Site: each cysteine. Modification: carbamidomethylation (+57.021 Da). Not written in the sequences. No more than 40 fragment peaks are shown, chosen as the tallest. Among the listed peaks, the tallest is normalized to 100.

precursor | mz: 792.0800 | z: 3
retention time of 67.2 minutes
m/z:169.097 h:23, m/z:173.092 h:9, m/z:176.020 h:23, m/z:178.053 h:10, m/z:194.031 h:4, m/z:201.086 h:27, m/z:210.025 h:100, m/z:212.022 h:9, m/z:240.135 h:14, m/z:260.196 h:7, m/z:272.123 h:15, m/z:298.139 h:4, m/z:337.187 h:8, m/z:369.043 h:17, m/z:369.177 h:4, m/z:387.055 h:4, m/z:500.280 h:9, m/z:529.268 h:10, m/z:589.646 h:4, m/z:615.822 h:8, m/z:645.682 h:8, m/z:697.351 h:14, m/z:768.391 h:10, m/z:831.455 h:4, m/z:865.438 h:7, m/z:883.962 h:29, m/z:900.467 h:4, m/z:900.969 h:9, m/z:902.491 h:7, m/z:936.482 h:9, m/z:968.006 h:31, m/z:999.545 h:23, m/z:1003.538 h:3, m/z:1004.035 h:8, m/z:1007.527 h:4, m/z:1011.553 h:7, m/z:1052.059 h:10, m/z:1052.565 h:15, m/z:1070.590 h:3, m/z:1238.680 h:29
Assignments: internal AP 169.097; a2 173.092; b2 201.086; internal APA 240.135; y2 260.196; b3 272.123; internal EAP 298.139; internal APAP 337.187; b4 369.177; y10^2+ 500.280; y8 831.455; y18^2+ 883.962; y9 902.491; b21^2+ 936.482; y20^2+ 968.006; y10 999.545; y21^2+ 1003.538; y21^2+ iso1 1004.035; y22^2+ 1052.059; y11-18 1052.565; y11 1070.590; y13 1238.680
First choice: AEAPAPAPSESKPAAPAAASVQDIK - almost certain, 99%
Monoisotopic mass: 2373.2176 Da; Bonds covered: 12 of 24; Protein's organism: Pseudomonas aeruginosa

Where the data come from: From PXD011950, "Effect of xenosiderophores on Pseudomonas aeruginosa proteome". The sample originates from Pseudomonas aeruginosa PAO1. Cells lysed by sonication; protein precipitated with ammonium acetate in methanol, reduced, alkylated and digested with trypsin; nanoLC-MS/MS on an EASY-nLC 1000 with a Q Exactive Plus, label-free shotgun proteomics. Experimental condition: strain: PAO1; material: cell lysate; medium: iron-starvation medium. The protease here was trypsin.